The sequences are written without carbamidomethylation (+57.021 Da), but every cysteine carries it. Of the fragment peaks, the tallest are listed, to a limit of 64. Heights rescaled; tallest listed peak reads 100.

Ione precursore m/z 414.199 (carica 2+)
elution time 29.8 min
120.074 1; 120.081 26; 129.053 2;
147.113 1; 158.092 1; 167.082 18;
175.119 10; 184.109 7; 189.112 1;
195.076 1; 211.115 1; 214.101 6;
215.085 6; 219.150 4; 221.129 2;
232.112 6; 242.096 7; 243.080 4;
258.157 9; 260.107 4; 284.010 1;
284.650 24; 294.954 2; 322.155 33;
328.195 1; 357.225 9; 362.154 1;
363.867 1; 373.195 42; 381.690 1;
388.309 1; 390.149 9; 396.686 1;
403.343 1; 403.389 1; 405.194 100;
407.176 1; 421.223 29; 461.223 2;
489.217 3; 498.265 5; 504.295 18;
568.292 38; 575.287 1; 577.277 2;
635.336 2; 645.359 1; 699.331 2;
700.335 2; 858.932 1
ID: QMFVM(ox)R
Confidence: 99%
Close rivals: none found
Mods: oxidation on M5; Formula: C35H58N10O9S2; Calculated mass: 826.3830 Da; Source protein: Septin-11 (SEPTIN11, Q9NVA2); Residues: 343-348; Taxon: Homo sapiens; Measured neutral mass: 826.383 Da; Residues the ladder does not order: none
Assigned peaks:
* 175.119 = y1
* 322.155 = y2
* 421.223 = y3
* 568.292 = y4
* 284.650 = y4++
* 699.331 = y5
* 260.107 = b2
* 407.176 = b3
* 158.092 = y1-NH3
* 258.157 = y2-CH4SO
* 357.225 = y3-CH4SO
* 504.295 = y4-CH4SO
* 635.336 = y5-CH4SO
* 242.096 = b2-H2O
* 243.080 = b2-NH3
* 390.149 = b3-NH3
* 489.217 = b4-NH3
* 232.112 = a2
* 405.194 = prec-H2O++
* 120.081 = imm(F)

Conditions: organism=Homo sapiens. Peptides were generated by digestion with trypsin. Spectra were acquired by HCD fragmentation.